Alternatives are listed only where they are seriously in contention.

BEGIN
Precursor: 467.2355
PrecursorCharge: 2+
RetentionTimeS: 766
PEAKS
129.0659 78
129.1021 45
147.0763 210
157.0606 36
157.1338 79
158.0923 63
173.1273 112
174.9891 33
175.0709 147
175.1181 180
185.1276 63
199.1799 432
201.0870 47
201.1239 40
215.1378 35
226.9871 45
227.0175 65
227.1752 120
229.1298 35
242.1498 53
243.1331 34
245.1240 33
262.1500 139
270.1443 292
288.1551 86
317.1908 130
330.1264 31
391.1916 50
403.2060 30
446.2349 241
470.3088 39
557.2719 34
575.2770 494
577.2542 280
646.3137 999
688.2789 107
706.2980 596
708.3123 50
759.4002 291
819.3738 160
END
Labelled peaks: 175.1181 [y_1], 317.1908 [y_3], 446.2349 [y_4], 575.2770 [y_5], 646.3137 [y_6], 759.4002 [y_7], 175.0709 [b_2], 288.1551 [b_3], 158.0923 [y_1-NH3], 229.1298 [y_2-NH3], 557.2719 [y_5-H2O], 157.0606 [b_2-H2O], 270.1443 [b_3-H2O], 147.0763 [a_2], 157.1338 [internal LA-CO], 173.1273 [internal SL-CO], 185.1276 [internal LA], 201.0870 [internal AE], 201.1239 [internal SL], 330.1264 [internal AEE]
Sequences that fit: {"SSLAEEAAR": "confident, 99%"}
Chemical formula: C37H64N12O16
Monoisotopic mass: 932.4563 Da
Error: +0.1 ppm
Matched intensity: 60%
Backbone bonds with an ion: 6 of 8
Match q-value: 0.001
Protein match: Large ribosomal subunit protein uL4m (MRPL4, Q9BYD3)
Position in protein: 22-30
Neutral mass: 932.456 Da
Termini: one end was not made by the enzyme
Order taken from the database: none

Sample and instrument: The biological material was derived from Homo sapiens. Sample details: treatment: bait: KAT6A-P300 fusion. The protease here was trypsin. MS instrument: Orbitrap Exploris 480 | fragmentation: HCD.